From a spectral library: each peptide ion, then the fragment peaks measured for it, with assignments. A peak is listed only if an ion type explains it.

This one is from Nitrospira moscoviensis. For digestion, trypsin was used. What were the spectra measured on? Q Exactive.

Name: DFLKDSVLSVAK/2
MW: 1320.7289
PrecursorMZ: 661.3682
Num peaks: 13
120.081 37 imm(F)
129.102 100 y1-H2O
130.086 25 y1-NH3
147.112 44 y1
201.123 7 y2-NH3
218.149 37 y2
235.106 65 a2
242.184 12 int. LK
263.101 49 b2
404.249 13 y4
517.332 9 y5
818.450 30 y8
987.507 10 b9-H2O
Confidence: 99%

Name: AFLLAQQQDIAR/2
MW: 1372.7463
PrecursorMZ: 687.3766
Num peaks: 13
101.071 19 imm(Q)
120.080 52 imm(F)
175.118 46 y1
191.117 60 a2
219.111 100 b2
332.197 41 b3
359.237 22 y3
474.265 14 y4
602.321 15 y5
730.380 20 y6
841.406 16 y7-NH3
858.430 29 y7
929.476 70 y8
Confidence: 99%